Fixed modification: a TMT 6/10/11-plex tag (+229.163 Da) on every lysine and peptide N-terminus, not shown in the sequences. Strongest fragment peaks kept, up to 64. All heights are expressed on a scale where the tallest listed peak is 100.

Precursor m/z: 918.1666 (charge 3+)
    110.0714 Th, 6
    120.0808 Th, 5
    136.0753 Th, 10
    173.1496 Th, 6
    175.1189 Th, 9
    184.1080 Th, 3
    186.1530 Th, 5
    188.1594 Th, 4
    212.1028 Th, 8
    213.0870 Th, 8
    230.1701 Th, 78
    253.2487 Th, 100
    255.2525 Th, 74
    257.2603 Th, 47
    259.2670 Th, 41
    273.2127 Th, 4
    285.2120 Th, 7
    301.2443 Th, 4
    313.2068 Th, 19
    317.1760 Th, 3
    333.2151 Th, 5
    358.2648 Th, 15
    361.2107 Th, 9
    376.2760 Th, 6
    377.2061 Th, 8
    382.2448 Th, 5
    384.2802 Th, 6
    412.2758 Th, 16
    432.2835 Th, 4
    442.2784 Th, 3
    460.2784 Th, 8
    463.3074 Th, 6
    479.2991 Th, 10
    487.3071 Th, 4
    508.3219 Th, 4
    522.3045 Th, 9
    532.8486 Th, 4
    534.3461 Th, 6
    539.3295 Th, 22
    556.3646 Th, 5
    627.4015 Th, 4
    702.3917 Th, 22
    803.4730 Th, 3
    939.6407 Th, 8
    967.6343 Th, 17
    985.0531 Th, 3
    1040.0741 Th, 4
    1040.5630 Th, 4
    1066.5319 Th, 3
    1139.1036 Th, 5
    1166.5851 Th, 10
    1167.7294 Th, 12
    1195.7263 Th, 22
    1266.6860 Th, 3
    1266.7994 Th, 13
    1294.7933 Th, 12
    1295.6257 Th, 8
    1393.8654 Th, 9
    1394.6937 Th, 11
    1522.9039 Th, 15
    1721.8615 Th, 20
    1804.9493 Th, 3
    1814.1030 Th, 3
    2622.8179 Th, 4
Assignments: 175.1189: y1 +R, 442.2784: y4 +PLG, 539.3295: y5 +P, 702.3917: y6 +Y, 1166.5851: y10, 1295.6257: y11 +E, 1394.6937: y12 +V, 361.2107: b1 +M, 460.2784: b2 +V, 508.3219: b5++ +PTK, 522.3045: y5-NH3, 1195.7263: b7-CH4SO, 1294.7933: b8-CH4SO, 1393.8654: b9-CH4SO, 1522.9039: b10-CH4SO, 333.2151: a1, 432.2835: a2, 120.0808: imm. F, 136.0753: imm. Y, 230.1701: whole tag
Sequences that fit:
1. MVPTKPM(ox)VVETFSEYPPLGR [60%]
2. M(ox)VPTKPMVVETFSEYPPLGR [35%]
Measured neutral mass: 2751.478 Da

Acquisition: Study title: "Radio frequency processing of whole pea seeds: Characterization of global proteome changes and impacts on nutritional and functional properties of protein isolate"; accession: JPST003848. Sample organism: Lathyrus oleraceus subsp. oleraceus. Sample conditions: material: seed protein isolate. Digest: trypsin. Instrument | Q Exactive.